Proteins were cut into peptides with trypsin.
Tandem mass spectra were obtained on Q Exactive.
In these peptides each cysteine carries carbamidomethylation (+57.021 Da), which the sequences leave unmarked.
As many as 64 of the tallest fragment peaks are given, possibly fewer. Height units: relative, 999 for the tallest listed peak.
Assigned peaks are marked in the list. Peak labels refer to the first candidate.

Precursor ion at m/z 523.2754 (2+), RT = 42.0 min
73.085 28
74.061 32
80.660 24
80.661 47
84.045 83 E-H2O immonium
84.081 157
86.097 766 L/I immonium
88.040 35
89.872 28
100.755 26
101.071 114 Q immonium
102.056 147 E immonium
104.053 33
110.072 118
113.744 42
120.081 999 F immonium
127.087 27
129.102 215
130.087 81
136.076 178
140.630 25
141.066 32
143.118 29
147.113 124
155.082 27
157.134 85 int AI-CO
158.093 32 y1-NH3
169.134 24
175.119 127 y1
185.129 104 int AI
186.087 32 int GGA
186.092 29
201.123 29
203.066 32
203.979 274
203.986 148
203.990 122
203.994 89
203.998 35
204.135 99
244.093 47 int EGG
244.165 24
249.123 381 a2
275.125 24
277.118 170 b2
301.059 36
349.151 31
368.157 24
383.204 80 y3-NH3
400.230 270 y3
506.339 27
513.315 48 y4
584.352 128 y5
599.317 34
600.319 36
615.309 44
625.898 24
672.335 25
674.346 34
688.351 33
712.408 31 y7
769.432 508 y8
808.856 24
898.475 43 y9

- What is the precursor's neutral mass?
  The expression (m/z − 1.00728) × 2 evaluates to 1044.536 Da.

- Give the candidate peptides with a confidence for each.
  FEGGAAIPQR
Confidence: near certain, 99%

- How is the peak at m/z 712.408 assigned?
  Ion y7 is the peak at m/z 712.408: the last 7 residues (GAAIPQR), charge 1+.

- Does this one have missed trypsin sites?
  None were missed.